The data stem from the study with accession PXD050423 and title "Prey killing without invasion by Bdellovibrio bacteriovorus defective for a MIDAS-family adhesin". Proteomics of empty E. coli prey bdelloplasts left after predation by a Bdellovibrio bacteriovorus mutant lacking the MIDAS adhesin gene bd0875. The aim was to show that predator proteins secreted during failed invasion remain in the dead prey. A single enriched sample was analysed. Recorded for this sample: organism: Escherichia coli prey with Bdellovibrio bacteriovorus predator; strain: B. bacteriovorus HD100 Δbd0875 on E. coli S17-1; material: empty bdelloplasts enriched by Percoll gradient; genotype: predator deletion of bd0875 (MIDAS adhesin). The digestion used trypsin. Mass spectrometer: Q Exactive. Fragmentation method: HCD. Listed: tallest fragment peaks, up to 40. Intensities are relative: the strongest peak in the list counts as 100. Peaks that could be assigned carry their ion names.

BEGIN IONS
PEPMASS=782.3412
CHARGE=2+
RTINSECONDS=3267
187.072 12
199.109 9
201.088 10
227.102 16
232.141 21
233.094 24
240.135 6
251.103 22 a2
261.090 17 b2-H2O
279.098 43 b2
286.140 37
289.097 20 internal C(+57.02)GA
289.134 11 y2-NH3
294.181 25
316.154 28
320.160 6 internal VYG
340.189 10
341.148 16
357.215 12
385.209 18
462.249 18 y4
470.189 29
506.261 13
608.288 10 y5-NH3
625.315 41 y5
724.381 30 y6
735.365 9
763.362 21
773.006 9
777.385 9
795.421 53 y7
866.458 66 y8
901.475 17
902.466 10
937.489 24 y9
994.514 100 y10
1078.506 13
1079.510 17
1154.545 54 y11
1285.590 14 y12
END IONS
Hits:
  YDMC(+57.02)GAAAVYGVMR	very strong, 99%
Modifications: carbamidomethylation on C4
Theoretical neutral mass: 1562.6680 Da
Mass error: -0.1 ppm
Bonds covered: 9 of 13
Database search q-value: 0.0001
Neutral mass: 1562.668 Da
Residues whose order the peaks leave open: Y1-D2, G11-R14